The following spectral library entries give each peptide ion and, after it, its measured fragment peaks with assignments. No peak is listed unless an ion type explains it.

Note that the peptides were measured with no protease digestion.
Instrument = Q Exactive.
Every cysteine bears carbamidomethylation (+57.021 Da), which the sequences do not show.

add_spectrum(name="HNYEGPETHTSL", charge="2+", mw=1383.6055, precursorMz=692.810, msms=[(189.087, 12, "internal-TS"), (211.119, 7, "internal-TH-28"), (224.114, 12, "a2"), (235.083, 32, "b2-17"), (239.114, 33, "internal-TH"), (250.119, 12, "internal-NY-28"), (252.109, 100, "b2"), (278.113, 7, "internal-NY"), (340.161, 7, "internal-THT"), (397.162, 34, "b3-18"), (407.156, 7, "internal-NYE"), (415.173, 23, "b3"), (439.231, 19, "y4-18"), (457.240, 25, "y4"), (524.218, 16, "b9-18^2+"), (527.189, 6, "b4-17"), (533.223, 33, "b9^2+"), (540.279, 12, "y5-18"), (544.215, 28, "b4"), (558.289, 9, "y5"), (574.743, 19, "b10-18^2+"), (583.748, 24, "b10^2+"), (601.238, 12, "b5"), (618.258, 14, "b11-18^2+"), (627.263, 9, "b11^2+"), (683.806, 21, "precursor-18^2+"), (766.374, 7, "y7-18"), (784.385, 10, "y7"), (823.393, 15, "y8-18"), (827.332, 25, "b7"), (841.405, 27, "y8"), (900.387, 6, "a8"), (910.370, 37, "b8-18"), (928.380, 53, "b8"), (952.437, 14, "y9-18"), (970.446, 12, "y9"), (1115.507, 16, "y10-18"), (1133.513, 27, "y10"), (1229.543, 10, "y11-18"), (1247.554, 24, "y11")])
P(correct): 0.99

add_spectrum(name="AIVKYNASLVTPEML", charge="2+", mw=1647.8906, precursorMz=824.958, msms=[(157.134, 5, "a2"), (185.129, 10, "b2"), (199.108, 35, "internal-TP"), (227.103, 100, "internal-PE"), (228.171, 3, "internal-VK"), (263.143, 26, "y2"), (284.197, 3, "b3"), (328.151, 22, "internal-TPE"), (358.143, 35, "internal-PEM"), (386.201, 4, "internal-NASL"), (459.190, 4, "internal-TPEM"), (471.228, 4, "y4-18"), (471.773, 3, "b9-18^2+"), (489.238, 62, "y4"), (572.275, 5, "y5-18"), (580.839, 11, "b11^2+"), (590.285, 22, "y5"), (689.399, 8, "b6"), (760.433, 11, "b7"), (829.456, 4, "b8-18"), (847.471, 4, "b8"), (942.543, 3, "b9-18"), (960.551, 20, "b9"), (1059.620, 12, "b10"), (1142.657, 9, "b11-18"), (1160.669, 15, "b11")])
P(correct): 0.90

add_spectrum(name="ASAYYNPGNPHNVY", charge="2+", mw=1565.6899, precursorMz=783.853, msms=[(141.066, 3, "b2-18"), (159.077, 2, "b2"), (207.113, 14, "internal-AY-28"), (212.103, 53, "b3-18"), (214.119, 3, "internal-NV"), (230.114, 13, "b3"), (235.108, 6, "internal-AY"), (235.119, 29, "internal-PH"), (252.109, 4, "internal-HN"), (269.125, 4, "internal-NPG"), (299.139, 15, "internal-YY-28"), (304.129, 11, "internal-SAY-18"), (322.140, 6, "internal-SAY"), (327.134, 5, "internal-YY"), (351.176, 3, "internal-HNV"), (365.182, 22, "a4"), (375.166, 10, "b4-18"), (393.175, 4, "b4"), (441.179, 4, "internal-YYN"), (448.231, 22, "internal-PHNV"), (449.209, 3, "y8^2+"), (503.236, 14, "internal-PGNPH"), (532.252, 13, "y4"), (617.280, 23, "internal-PGNPHN"), (629.304, 56, "y5"), (653.260, 4, "b6-17"), (743.349, 6, "y6"), (800.369, 5, "y7"), (880.404, 4, "y8-17"), (897.421, 100, "y8"), (1011.468, 18, "y9"), (1174.531, 10, "y10")])
P(correct): 0.99

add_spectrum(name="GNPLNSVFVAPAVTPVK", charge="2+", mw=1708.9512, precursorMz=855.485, msms=[(141.102, 3, "internal-AP-28"), (169.097, 5, "internal-AP"), (171.113, 3, "internal-VA"), (172.072, 3, "b2"), (183.150, 27, "internal-PL-28"), (197.129, 4, "internal-PV"), (201.124, 3, "internal-VT"), (211.144, 17, "internal-PL"), (240.134, 7, "internal-APA"), (268.165, 5, "internal-VAP"), (269.125, 21, "b3"), (283.141, 3, "internal-NSV-18"), (301.151, 4, "internal-NSV"), (325.187, 43, "internal-NPL"), (343.234, 41, "y3"), (354.214, 7, "a4"), (365.184, 5, "b4-17"), (369.214, 13, "internal-PAVT"), (382.209, 7, "b4"), (412.219, 14, "internal-PLNS"), (444.283, 29, "y4"), (479.224, 7, "b5-17"), (511.288, 6, "internal-PLNSV"), (566.259, 5, "b6-17"), (711.441, 58, "y7"), (782.478, 40, "y8"), (881.546, 39, "y9"), (1028.614, 100, "y10"), (1127.683, 31, "y11"), (1214.710, 26, "y12"), (1311.723, 6, "y13-17"), (1328.767, 36, "y13")])
P(correct): 0.98

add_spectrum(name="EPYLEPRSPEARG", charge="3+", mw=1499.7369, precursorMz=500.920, msms=[(199.108, 2, "a2"), (209.092, 15, "b2-18"), (215.114, 2, "y2-17"), (227.103, 2, "b2"), (243.134, 2, "internal-LE"), (249.160, 13, "internal-YL-28"), (254.161, 3, "internal-PR"), (277.155, 4, "internal-YL"), (303.178, 20, "y3"), (372.156, 4, "b3-18"), (386.706, 2, "y7^2+"), (426.229, 2, "y8-18^2+"), (426.720, 8, "y8-17^2+"), (435.233, 100, "y8^2+"), (490.750, 10, "y9-18^2+"), (529.274, 6, "y5"), (556.297, 32, "y10^2+"), (567.289, 9, "internal-PRSPE"), (616.306, 8, "y6"), (637.829, 43, "y11^2+"), (686.357, 2, "y12^2+"), (755.382, 2, "y7-17"), (852.430, 6, "y8-17"), (972.480, 4, "b8"), (981.477, 2, "y9-17")])
P(correct): 0.99